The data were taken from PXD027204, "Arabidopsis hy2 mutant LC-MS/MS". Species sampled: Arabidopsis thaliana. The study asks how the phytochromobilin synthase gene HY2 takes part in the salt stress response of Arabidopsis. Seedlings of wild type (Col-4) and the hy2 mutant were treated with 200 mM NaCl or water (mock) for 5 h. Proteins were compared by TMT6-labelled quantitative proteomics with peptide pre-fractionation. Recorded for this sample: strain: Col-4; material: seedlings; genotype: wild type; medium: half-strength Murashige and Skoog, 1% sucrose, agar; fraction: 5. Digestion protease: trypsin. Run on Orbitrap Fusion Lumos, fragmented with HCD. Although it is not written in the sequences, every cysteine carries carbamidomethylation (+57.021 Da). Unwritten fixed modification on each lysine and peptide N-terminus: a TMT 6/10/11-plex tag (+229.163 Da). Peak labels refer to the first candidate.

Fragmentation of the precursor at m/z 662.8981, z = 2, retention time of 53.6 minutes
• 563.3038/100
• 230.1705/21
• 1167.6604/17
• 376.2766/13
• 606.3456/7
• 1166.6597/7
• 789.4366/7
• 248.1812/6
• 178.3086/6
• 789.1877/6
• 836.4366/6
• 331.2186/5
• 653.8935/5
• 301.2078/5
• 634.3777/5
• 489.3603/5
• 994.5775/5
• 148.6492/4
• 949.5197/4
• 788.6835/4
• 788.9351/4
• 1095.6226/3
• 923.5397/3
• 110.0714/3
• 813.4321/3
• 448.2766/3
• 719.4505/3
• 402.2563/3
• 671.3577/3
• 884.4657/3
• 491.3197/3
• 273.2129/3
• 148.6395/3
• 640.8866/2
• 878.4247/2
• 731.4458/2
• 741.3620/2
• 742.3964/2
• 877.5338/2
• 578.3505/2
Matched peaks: y1 = 376.2766, y2 = 489.3603, y4 = 719.4505, y6 = 923.5397, y7 = 994.5775, b1 = 331.2186, b2 = 402.2563, b4 = 606.3456, b6 = 836.4366, b7 = 949.5197, a4 = 578.3505, parent-18(2+) = 653.8935, whole tag = 230.1705
Peptide: TAGFTEIK
Certainty: 0.99
Mods: only the fixed ones
Molecular formula: C55[13C]8H103N11[15N]2O17
Calculated monoisotopic mass: 1323.7804 Da
Explained intensity: 28%
Bonds covered: 5 of 7
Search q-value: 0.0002
Observed mass: 1323.782 Da
Residues whose order the peaks leave open: G3-F4, T5-E6